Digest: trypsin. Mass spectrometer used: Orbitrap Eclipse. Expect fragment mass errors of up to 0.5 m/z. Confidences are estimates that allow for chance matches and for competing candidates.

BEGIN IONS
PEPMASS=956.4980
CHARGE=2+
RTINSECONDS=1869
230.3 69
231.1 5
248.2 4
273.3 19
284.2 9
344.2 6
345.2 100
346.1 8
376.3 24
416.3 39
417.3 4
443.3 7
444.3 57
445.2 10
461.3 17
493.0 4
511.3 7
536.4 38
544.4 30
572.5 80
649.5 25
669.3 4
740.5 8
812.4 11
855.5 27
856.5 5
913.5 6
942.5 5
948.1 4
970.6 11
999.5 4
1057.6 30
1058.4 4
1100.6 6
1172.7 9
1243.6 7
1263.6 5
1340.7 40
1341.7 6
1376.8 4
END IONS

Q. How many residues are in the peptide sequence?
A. 13 amino acid residues.

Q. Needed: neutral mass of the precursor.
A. 1910.981 Da. Working: subtract the proton mass 1.00728 from the m/z, then multiply by 2.

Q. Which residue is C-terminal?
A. Lysine (K).

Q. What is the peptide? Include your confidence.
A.
#1 [+229.1629]-DVQPADSGTYLC[+57.0215]K[+229.1629] (prob. 99%)

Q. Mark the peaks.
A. b1 (345.2), b3 (572.5), b2 (444.3), y10 (1340.7), a2 (416.3), y2 (536.4), y7 (1057.6), a3 (544.4), b6 (855.5), y3 (649.5), y1 (376.3), y4 (812.4), y6 (970.6), b2 M+1 (445.2), y8 (1172.7), b5 (740.5), y9 (1243.6), y10 M+1 (1341.7), y5 (913.5), b9 (1100.6), b10 (1263.6), b6 M+1 (856.5), b7 (942.5), b11 (1376.8), b4 (669.3), b8 (999.5)